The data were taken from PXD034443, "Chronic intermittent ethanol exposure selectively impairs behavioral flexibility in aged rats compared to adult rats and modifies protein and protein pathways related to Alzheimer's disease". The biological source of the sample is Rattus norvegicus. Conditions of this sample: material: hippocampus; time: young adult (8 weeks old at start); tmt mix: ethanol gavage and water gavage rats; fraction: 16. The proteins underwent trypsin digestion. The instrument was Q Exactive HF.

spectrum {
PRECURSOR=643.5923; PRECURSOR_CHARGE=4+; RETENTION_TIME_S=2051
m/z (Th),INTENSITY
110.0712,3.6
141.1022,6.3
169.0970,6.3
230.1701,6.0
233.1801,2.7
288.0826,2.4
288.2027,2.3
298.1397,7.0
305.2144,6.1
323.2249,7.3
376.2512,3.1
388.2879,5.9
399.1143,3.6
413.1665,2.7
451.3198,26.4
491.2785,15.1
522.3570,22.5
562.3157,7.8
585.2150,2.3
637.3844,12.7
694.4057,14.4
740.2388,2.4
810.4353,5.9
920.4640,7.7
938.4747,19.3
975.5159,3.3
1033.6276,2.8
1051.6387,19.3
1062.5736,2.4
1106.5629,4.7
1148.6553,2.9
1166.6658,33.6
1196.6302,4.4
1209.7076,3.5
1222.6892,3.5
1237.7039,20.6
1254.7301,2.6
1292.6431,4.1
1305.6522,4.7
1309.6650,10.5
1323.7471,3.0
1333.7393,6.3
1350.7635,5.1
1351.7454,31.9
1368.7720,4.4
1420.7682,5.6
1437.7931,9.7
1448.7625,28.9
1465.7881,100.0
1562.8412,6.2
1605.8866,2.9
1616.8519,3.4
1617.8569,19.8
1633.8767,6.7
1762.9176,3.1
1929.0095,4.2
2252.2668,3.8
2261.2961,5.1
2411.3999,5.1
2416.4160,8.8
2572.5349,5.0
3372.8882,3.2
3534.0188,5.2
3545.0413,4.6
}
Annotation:
141.10  int. PA-CO
169.10  int. PA
288.08  int. DGD
298.14  int. PAE
305.21  tag ion
376.25  b1
413.17  int. PAED
451.32  y1
491.28  b2
522.36  y2
562.32  b3
585.22  int. PAEDGD
637.38  y3
694.41  y4
920.46  y6-H2O
938.47  y6
1033.63  b5-H2O
1051.64  b5
1106.56  y8
1148.66  b6-H2O
1166.67  b6
1209.71  a7
1237.70  b7
1323.75  a8
1333.74  b8-H2O
1351.75  b8
1437.79  a9
1448.76  b9-NH3
1465.79  b9
1562.84  b10
1605.89  a11
1616.85  b11-NH3
1633.88  b11
1762.92  b12
Leading candidate: (+304.21)-ADAGK(+304.21)DANNPAEDGDAK(+304.21), probability 0.99
Mass error: +0.3 ppm; Matched intensity: 74%; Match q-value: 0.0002; Measured neutral mass: 2570.340 Da; Residues whose order the peaks leave open: G4-K5